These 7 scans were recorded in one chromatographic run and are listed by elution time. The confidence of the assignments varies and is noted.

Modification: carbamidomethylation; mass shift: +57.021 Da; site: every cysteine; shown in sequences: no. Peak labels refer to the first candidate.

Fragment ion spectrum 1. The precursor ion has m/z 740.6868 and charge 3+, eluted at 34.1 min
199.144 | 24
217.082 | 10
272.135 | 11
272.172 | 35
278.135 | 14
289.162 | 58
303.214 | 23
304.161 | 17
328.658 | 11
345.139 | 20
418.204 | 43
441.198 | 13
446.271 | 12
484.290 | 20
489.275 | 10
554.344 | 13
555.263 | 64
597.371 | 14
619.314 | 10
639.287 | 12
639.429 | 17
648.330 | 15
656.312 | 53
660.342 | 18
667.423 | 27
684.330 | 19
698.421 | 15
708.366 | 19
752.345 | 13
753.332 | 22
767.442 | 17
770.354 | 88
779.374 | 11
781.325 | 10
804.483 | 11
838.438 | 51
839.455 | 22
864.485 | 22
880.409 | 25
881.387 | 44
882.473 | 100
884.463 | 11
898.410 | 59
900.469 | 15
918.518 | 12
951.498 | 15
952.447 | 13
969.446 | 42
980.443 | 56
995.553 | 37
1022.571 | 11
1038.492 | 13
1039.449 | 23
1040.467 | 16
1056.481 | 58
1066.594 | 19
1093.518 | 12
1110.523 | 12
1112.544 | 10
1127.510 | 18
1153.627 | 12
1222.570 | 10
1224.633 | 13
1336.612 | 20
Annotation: y2 289.162, y3 418.204, y4 555.263, y4++ 278.135, y5 656.312, y5++ 328.658, y6 770.354, y7 898.410, y8 969.446, y9 1056.481, y10 1127.510, b2 199.144, b4 484.290, b5 597.371, b6 698.421, b8 980.443, b9 1093.518, y2-NH3 272.135, y5-NH3 639.287, y6-H2O 752.345, y6-NH3 753.332, y7-H2O 880.409, y7-NH3 881.387, y7-NH3++ 441.198, y9-NH3 1039.449, b7-H3PO4 767.442, b8-H3PO4 882.473, b9-H3PO4 995.553, b10-H3PO4 1066.594, b11-H3PO4 1153.627, a8 952.447, parent++ 1110.523
Suggested sequence: VVERLTS(ph)DLASAQNTHENR
Confidence in the match: high
Alternative assignments: VVERLT(ph)SDLASAQNTHENR (very low)
The fragments leave the site open.
Mods: phosphorylation on S7; Calculated mass: 2219.0332 Da; Intensity explained: 65%; Source protein: Cilia- and flagella-associated protein 206 (LMXM_17_0150, E9AQZ0); Species: Leishmania mexicana

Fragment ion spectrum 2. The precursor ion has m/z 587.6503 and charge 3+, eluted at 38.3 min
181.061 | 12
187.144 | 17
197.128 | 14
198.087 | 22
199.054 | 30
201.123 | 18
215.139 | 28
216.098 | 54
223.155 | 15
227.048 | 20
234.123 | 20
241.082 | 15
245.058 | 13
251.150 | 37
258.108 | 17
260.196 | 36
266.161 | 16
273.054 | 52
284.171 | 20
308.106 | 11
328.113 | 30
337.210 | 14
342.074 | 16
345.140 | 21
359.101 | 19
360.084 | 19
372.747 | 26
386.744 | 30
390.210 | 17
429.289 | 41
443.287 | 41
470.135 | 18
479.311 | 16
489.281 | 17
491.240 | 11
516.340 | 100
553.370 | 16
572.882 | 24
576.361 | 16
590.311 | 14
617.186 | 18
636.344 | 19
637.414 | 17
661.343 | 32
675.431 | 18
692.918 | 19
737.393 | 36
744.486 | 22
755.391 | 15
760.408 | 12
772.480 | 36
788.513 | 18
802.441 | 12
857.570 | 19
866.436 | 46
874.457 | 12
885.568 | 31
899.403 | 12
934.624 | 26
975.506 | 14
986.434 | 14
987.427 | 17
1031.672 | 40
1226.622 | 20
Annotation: y2 284.171, y6 755.391, b2 251.150, y2-H2O 266.161, b8-H2O 874.457, a2 223.155
Suggested sequence: LHAIERDGLIWGDHK isolated at M+1
Confidence in the match: low
Alternative assignments: nothing close

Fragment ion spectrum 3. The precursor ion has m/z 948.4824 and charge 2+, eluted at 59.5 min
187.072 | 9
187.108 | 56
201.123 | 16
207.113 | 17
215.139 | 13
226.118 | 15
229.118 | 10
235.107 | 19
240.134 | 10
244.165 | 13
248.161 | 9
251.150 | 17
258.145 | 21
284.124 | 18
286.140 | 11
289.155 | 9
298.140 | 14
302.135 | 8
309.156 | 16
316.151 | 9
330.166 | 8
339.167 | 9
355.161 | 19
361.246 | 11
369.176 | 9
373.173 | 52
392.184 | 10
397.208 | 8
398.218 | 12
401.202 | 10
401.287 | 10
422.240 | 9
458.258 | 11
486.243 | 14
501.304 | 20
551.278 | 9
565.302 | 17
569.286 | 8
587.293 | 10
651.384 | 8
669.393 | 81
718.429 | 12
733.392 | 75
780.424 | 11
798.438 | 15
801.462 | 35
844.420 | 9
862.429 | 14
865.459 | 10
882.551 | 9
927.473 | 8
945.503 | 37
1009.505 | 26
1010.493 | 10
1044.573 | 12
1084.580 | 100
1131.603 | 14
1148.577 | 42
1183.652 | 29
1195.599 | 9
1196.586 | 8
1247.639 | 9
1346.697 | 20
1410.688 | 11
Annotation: y2 248.161, y3 361.246, y5 565.302, y7 733.392, y8 862.429, y9 1009.505, y11 1195.599, y13 1410.688, b2 187.108, b3 258.145, b4 373.173, b6 587.293, y5-CH4SO 501.304, y7-CH4SO 669.393, y8-CH4SO 798.438, y8-H2O 844.420, y9-CH4SO 945.503, y10-CH4SO 1044.573, y11-CH4SO 1131.603, y13-CH4SO 1346.697, b3-H2O 240.134, b4-H2O 355.161, b6-H2O 569.286, internal-PAG 226.118, internal-VAD 286.140, internal-EPA 298.140, internal-DIT 330.166, internal-ADIT 401.202
Suggested sequence: SVADITNSVFEPAGM(ox)LTK
Confidence in the match: high
Alternative assignments: nothing close
Mods: oxidation on M15; Calculated mass: 1894.9346 Da; Intensity explained: 52%; Source protein: Tubulin alpha chain (LMXM_13_0280, E9AP62); Species: Leishmania mexicana

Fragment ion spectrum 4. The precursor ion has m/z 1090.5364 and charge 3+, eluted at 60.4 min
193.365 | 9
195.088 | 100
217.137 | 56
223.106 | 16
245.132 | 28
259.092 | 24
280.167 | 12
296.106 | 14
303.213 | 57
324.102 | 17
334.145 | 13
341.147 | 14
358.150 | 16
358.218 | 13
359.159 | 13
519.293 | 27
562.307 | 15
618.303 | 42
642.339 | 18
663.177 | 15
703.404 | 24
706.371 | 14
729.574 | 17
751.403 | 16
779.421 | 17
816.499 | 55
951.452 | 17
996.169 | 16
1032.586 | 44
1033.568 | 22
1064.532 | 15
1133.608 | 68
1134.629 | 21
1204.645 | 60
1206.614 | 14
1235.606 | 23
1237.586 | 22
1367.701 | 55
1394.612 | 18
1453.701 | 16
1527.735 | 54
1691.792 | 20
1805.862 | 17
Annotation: y2 303.213, y4 519.293, y6 703.404, y7 816.499, y9 1032.586, y10 1133.608, y11 1204.645, y12 1367.701, y13 1527.735, b2 245.132, b3 358.218, b5 642.339, b8 951.452, b9 1064.532, b11 1235.606, b11++ 618.303, a2 217.137, internal-HG 195.088, internal-YC-CO 296.106, internal-YC 324.102
Suggested sequence: MLLFHHGDIGNIETYCYATSELALTDRK isolated at M+1
Confidence in the match: very high
Alternative assignments: nothing close
Mods: only the fixed ones; Calculated mass: 3267.5693 Da; Intensity explained: 67%; Source protein: Uncharacterized protein (LMXM_33_1420, E9B4W7); Species: Leishmania mexicana

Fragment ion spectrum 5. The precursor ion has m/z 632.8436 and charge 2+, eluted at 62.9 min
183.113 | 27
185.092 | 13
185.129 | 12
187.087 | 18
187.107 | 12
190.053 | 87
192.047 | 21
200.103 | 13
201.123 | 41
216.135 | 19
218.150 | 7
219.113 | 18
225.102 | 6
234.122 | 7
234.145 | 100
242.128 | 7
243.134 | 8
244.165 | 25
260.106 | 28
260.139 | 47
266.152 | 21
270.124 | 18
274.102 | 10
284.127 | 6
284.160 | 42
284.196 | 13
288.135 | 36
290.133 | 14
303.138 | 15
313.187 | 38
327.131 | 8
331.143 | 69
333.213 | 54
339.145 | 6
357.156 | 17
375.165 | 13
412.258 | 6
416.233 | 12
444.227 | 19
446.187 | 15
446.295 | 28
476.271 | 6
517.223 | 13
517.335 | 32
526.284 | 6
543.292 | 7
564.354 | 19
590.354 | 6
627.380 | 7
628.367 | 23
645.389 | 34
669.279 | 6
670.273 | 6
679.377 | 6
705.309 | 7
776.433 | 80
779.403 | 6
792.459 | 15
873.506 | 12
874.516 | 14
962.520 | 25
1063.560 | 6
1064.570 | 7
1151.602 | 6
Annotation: y2 234.145, y3 333.213, y4 446.295, y5 517.335, y6 645.389, y7 776.433, y8 962.520, y9 1063.560, b2 201.123, y2-H2O 216.135, y6-H2O 627.380, y6-NH3 628.367, b2-H2O 183.113, b3-H2O 284.160, internal-ALV 284.196, internal-QAL 313.187, internal-MQA 331.143, internal-STW-H2O 357.156, internal-STW 375.165, internal-QALV 412.258, internal-MQAL 444.227, internal-WMQ 446.187, internal-WMQA 517.223, y9 M+1 1064.570
Suggested sequence: ISTWMQALVSK isolated at M+1
Confidence in the match: very high
Alternative assignments: nothing close
Mods: none; Calculated mass: 1262.6693 Da; Intensity explained: 55%; Source protein: Cytoplasmic dynein 2 heavy chain 1 (LMXM_33_4160, E9B5L1); Species: Leishmania mexicana

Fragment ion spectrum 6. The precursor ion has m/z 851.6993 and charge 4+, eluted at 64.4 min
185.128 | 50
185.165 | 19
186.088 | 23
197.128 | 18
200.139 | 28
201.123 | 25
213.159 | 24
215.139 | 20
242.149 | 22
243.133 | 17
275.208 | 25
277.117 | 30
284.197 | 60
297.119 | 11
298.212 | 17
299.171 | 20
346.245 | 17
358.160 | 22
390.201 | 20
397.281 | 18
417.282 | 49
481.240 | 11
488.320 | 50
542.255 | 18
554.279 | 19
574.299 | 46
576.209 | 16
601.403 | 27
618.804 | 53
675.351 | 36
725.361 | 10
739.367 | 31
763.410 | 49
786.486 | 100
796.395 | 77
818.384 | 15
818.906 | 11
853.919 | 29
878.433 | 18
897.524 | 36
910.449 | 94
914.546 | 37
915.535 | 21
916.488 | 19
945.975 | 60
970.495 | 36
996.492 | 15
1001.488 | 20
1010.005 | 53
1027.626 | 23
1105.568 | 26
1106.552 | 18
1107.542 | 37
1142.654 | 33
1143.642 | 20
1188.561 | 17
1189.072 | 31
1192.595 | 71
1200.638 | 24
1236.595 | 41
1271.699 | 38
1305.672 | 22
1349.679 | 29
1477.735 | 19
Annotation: y2 275.208, y3 346.245, y4 417.282, y5 488.320, y6 601.403, y8 786.486, y9 914.546, y10 1027.626, y11 1142.654, y12 1271.699, b2 185.128, b9 970.495, b10 1107.542, b10++ 554.279, b11 1236.595, b11++ 618.804, b12 1349.679, b12++ 675.351, b13 1477.735, b13++ 739.367, b14++ 796.395, b16++ 910.449, b17++ 945.975, b18++ 1010.005, b21++ 1188.561, y9-NH3 897.524, b18-NH3++ 1001.488, internal-QG 186.088, internal-AK 200.139, internal-EI-CO 215.139, internal-IQ 242.149, internal-EI 243.133, internal-LQG 299.171, internal-IED 358.160, b21++ M+1 1189.072
Suggested sequence: IAADVDRTQHEIQNLDAQIEDLQGQIAAAKK isolated at M+1
Confidence in the match: very high
Alternative assignments: nothing close
Mods: none; Calculated mass: 3401.7539 Da; Intensity explained: 65%; Source protein: BRE1 E3 ubiquitin ligase (LMXM_32_0590, E9B3P0); Species: Leishmania mexicana

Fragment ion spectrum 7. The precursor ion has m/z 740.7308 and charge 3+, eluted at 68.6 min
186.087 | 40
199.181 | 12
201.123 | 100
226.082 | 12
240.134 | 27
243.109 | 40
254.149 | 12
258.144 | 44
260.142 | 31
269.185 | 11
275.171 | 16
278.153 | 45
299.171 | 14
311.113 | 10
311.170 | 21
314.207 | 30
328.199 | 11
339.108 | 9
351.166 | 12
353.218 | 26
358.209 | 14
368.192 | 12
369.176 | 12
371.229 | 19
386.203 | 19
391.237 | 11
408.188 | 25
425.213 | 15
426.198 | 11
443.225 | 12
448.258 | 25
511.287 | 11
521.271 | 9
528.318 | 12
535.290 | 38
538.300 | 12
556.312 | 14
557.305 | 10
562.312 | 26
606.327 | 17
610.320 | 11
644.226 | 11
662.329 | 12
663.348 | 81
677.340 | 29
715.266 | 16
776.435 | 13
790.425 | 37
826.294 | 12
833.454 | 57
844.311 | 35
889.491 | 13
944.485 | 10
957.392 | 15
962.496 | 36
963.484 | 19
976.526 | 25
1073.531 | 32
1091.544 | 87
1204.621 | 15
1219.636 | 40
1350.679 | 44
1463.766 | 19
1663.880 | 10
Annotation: y2 278.153, y3 391.237, y4 448.258, y5 535.290, y6 606.327, y7 663.348, y8 776.435, y9 833.454, y10 962.496, y11 1091.544, y12 1219.636, y12++ 610.320, y13 1350.679, y14 1463.766, y16 1663.880, b2 201.123, b3 258.144, b4 386.203, b5 443.225, b6 556.312, y2-H2O 260.142, y10-H2O 944.485, y11-H2O 1073.531, b3-H2O 240.134, b4-H2O 368.192, b4-NH3 369.176, b5-H2O 425.213, b5-NH3 426.198, b6-H2O 538.300, a4 358.209, a6 528.318, internal-GQ 186.087, internal-GQG 243.109, internal-LGQ 299.171, internal-ISL 314.207, internal-GISL 371.229
Suggested sequence: SLGQGISLIMKEEGIGASGLMK isolated at M+1
Confidence in the match: very high
Alternative assignments: nothing close
Mods: none; Calculated mass: 2218.1701 Da; Intensity explained: 69%; Source protein: Mitochondrial phosphate transporter (LMXM_34_4430, E9B6X2); Species: Leishmania mexicana

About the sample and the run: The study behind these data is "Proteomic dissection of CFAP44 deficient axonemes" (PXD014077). Origin (species): Leishmania mexicana MHOM/GT/2001/U1103. The study asks how loss of the axonemal protein CFAP44 changes the protein composition of the Leishmania mexicana flagellar axoneme. Flagellar skeletons were purified from CFAP44 knockout promastigotes and the parental Cas9 T7 line and compared by label-free quantitative proteomics. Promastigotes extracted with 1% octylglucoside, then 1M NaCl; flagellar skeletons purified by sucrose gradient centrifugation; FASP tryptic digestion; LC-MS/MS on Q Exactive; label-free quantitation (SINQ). Sample details: strain: MHOM/GT/2001/U1103 Cas9 T7; material: flagellar skeletons (axonemes) of promastigotes; genotype: parental (Cas9 T7); extract: detergent- and salt-insoluble flagellar skeleton fraction. Protein cleavage by trypsin. Peptides were fragmented with HCD and the spectra were recorded on Q Exactive.